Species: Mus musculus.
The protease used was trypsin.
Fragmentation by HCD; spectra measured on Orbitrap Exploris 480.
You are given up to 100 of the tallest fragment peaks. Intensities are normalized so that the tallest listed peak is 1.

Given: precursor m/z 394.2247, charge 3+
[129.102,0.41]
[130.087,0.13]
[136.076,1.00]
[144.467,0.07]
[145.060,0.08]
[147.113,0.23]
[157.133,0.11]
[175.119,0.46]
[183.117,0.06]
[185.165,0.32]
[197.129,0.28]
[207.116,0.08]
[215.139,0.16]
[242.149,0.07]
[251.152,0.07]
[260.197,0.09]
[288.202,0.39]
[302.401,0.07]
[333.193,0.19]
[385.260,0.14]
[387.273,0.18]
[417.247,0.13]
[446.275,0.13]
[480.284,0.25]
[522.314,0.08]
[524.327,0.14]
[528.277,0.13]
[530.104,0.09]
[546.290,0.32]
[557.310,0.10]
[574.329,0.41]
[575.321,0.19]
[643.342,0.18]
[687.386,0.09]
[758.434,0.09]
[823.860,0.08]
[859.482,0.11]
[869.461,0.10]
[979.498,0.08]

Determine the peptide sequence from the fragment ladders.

Precursor: m/z 394.2247; charge: 3+; neutral mass: 1179.652 Da.

With water plus a proton (19.018) as the starting point, the y ladder from the C-terminus reads:
y1 175.119: +156.101 = R
y2 288.202: +113.083 = L/I
y3 387.273: +99.071 = V
y4 524.327: +137.054 = H
y5 687.386: +163.059 = Y
y6 758.434: +71.048 = A
y7 859.482: +101.048 = T
Remaining mass between the last y ion and MH+: 321.18 = a gap (residues unknown)

Partial sequence: [gap 321.18]TAYHVLR. Mass does not tell L from I, so L stands for either.

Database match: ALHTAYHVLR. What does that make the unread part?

321.18: ALH, 321.180 by calculation
Calculated mass 1179.651 Da; observed 1179.652 Da.

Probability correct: 99%
Labelled peaks:
136.076,Y immonium
175.119,y1
288.202,y2
387.273,y3
524.327,y4
859.482,y7
157.133,a2
758.434,y6
687.386,y5
979.498,y8-NH3